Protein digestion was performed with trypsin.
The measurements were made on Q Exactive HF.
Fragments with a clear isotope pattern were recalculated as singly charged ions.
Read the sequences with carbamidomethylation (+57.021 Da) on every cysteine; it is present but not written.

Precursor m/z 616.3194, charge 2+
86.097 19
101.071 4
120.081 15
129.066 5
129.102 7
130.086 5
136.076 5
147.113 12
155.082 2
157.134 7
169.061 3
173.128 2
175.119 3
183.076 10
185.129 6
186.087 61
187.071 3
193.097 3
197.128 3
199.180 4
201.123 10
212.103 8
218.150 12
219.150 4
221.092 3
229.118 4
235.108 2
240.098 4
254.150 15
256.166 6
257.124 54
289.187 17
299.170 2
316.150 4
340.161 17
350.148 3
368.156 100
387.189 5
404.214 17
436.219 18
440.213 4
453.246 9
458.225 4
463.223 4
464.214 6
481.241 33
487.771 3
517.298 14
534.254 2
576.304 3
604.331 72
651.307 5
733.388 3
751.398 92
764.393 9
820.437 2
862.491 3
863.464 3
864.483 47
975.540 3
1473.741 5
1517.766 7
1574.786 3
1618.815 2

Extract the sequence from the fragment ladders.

Given a precursor m/z of 616.3194 and a charge of 2+, the neutral mass equals 1230.624 Da.

Reading the y ions from the C-terminus, with water plus a proton (19.018) as the start:
y1 147.113: +128.095 = K
y2 218.150: +71.037 = A
y3 289.187: +71.037 = A
y4 404.214: +115.027 = D
y5 517.298: +113.084 = L/I
y6 604.331: +87.033 = S
y7 751.398: +147.067 = F
y8 864.483: +113.085 = L/I
MH+ - last y ion: 367.15 = a stretch of undetermined residues

b series, N-terminal residue first, counted from a proton (1.007):
b? 183.076: +182.069 = a stretch of undetermined residues
b? 240.098: +57.022 = G
b? 368.156: +128.058 = Q
b? 481.241: +113.085 = L/I

That gives {182.069}GQLFSLDAAK; these steps do not settle the rest. I and L are not distinguished.

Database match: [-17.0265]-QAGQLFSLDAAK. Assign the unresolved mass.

The gap of 182.069 is [-17.0265]-QA, calculated 182.069.
Peptide mass: 1230.624 Da (calculated).

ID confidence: near certain, 99%
Ions assigned: b4 = 368.16; y7 = 751.40; y6 = 604.33; int. GQ = 186.09; int. AGQ = 257.12; y8 = 864.48; b5 = 481.24; immonium L/I = 86.10; y3 = 289.19; a4 = 340.16; y4 = 404.21; immonium F = 120.08; y5 = 517.30; y1 = 147.11; y2 = 218.15; y2-NH3 = 201.12; b2 = 183.08; a5 = 453.25; a3 = 212.10; y1-H2O = 129.10; b5-NH3 = 464.21; int. AG = 129.07; y4-NH3 = 387.19; y1-NH3 = 130.09; int. LD = 229.12; immonium Q = 101.07; int. SLD = 316.15; b3 = 240.10; b4-H2O = 350.15; y9-H2O^2 = 487.77; y7-H2O = 733.39; int. DA = 187.07; int. FS = 235.11; a2 = 155.08; int. GQL = 299.17